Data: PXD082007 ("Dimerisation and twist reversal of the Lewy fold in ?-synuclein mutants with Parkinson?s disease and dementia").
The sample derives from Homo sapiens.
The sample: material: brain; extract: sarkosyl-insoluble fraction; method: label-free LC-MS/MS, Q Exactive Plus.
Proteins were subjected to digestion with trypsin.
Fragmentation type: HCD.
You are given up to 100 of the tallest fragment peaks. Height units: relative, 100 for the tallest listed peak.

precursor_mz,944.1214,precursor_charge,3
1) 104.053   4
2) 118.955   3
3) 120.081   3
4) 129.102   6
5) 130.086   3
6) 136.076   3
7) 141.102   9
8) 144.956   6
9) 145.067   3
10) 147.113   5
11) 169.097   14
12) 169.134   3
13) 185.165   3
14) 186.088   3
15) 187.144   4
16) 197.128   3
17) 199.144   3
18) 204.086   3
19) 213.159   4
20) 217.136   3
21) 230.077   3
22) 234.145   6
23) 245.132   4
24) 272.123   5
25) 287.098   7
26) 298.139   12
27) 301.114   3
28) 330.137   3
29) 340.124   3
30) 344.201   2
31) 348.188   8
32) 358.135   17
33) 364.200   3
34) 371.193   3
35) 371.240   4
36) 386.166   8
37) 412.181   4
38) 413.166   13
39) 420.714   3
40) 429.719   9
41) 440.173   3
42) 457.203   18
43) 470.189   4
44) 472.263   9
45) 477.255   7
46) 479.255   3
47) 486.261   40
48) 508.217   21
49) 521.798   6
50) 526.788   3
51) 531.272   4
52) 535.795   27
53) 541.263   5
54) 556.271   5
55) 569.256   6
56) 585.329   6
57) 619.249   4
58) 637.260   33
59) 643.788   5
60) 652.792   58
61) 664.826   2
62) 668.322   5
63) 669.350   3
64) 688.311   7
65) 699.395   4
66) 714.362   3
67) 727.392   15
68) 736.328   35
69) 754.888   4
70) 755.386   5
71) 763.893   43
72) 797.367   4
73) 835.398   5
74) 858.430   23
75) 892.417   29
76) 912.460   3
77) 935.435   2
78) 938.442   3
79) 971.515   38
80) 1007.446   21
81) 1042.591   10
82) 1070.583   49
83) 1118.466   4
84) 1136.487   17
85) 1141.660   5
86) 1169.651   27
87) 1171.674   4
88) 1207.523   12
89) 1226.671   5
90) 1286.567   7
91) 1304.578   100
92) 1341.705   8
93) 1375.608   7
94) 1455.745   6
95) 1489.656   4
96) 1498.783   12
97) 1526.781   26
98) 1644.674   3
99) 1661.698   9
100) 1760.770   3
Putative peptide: TLRC[+57.0215]PVMLVVGDNAPAEDGVVEC[+57.0215]NSK
How sure: 99%
Modified residues: carbamidomethylation on C4 and carbamidomethylation on C23
Molecular formula: C117H196N34O41S3
Monoisotopic mass: 2829.3459 Da
Error: -1.3 ppm
Explained intensity: 90%
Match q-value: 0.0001
Protein: Protein NDRG4 (NDRG4, Q9ULP0)
Species: Homo sapiens
Precursor neutral mass: 2829.342 Da
Order not shown by the fragments: T1-R3, P5-V6
Fragment ions: y1 147.113; y2 234.145; y3 348.188; y4 508.217; y5 637.260; y6 736.328; y7 835.398; y8 892.417; y9 1007.446; y10 1136.487; y11 1207.523; y12 1304.578; y12²⁺ 652.792; y13 1375.608; y13²⁺ 688.311; y14 1489.656; y16 1661.698; y17 1760.770; b3 371.240; b4 531.272; b6 727.392; b6²⁺ 364.200; b7 858.430; b7²⁺ 429.719; b8 971.515; b8²⁺ 486.261; b9 1070.583; b9²⁺ 535.795; b10 1169.651; b10²⁺ 585.329; b11 1226.671; b12 1341.705; b13 1455.745; b14 1526.781; b14²⁺ 763.893; b17²⁺ 912.460; y1-H2O 129.102; y1-NH3 130.086; y5-H2O 619.249; y12-H2O 1286.567; y12-H2O²⁺ 643.788; y16-NH3 1644.674; b2-H2O 197.128; b7-H2O²⁺ 420.714; b8-H2O²⁺ 477.255; b9-H2O²⁺ 526.788; b14-H2O²⁺ 754.888; b14-NH3²⁺ 755.386; a2 187.144; a6 699.395; a9 1042.591; a10 1141.660; a14 1498.783; p-NH3³⁺ 938.442; int. AP-CO 141.102; int. AP 169.097; int. LV-CO 185.165; int. NA 186.088; int. VV 199.144; int. LV 213.159; int. ML-CO 217.136; int. DN 230.077; int. ML 245.132; int. VGD 272.123; int. GDN 287.098; int. PAE 298.139; int. DNA 301.114; int. VML 344.201; int. GDNA 358.135; int. VVGD 371.193; int. VGDN 386.166; int. PAED 413.166; int. PAEDG 470.189; int. PAEDGV 569.256; imm(M) 104.053